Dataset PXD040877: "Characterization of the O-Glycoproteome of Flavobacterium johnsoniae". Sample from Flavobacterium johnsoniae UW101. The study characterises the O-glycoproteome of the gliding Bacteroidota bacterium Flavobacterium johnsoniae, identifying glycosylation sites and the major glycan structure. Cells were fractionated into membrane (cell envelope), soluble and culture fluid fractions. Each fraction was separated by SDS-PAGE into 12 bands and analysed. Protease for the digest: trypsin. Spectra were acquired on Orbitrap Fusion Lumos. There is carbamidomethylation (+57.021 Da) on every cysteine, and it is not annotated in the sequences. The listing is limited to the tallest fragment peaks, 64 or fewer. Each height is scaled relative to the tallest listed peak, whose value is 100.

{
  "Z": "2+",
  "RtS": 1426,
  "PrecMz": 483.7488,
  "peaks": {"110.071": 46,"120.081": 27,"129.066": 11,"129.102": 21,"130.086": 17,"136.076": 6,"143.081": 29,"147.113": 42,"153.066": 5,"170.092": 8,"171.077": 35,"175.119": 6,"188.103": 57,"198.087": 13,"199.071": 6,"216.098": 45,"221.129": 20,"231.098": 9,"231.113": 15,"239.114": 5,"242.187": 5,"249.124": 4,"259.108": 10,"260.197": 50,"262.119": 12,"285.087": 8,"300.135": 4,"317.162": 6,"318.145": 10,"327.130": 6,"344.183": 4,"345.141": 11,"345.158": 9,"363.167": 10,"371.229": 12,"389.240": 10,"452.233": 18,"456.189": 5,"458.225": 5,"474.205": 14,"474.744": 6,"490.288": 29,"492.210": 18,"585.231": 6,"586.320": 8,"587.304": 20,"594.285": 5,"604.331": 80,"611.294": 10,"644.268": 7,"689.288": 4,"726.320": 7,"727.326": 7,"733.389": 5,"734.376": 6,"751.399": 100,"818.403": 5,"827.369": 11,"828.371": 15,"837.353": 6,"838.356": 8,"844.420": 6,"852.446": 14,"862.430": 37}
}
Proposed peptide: NTFNTEIK (prob. 0.99)
Mods: none
Molecular formula: C42H67N11O15
Calculated monoisotopic mass: 965.4818 Da
Mass error: +1.3 ppm
Backbone bonds with an ion: 7 of 7
Protein match: Lipid/polyisoprenoid-binding YceI-like domain-containing protein (Fjoh_1778, A5FJ15)
Protein positions: 70-77
Precursor neutral mass: 965.483 Da
Stretches of unproven order: none
Ion assignments: Imm-F 120.081, y1-H2O 129.102, y1-NH3 130.086, y1 147.113, a2 188.103, b2-H2O 198.087, b2-NH3 199.071, b2 216.098, int(TF-CO) 221.129, int(TE) 231.098, int(TF-H2O) 231.113, y2-H2O 242.187, int(TF) 249.124, y2 260.197, int(FN) 262.119, int(NTE-H2O) 327.130, int(TEI) 344.183, int(NTE) 345.141, b3-H2O 345.158, b3 363.167, y3-H2O 371.229, y3 389.240, int(NTEI) 458.225, precursor-H2O++ 474.744, y4 490.288, int(FNTE) 492.210, y5-H2O 586.320, y5-NH3 587.304, y5 604.331, b6-H2O 689.288, y6-H2O 733.389, y6-NH3 734.376, y6 751.399, y7 852.446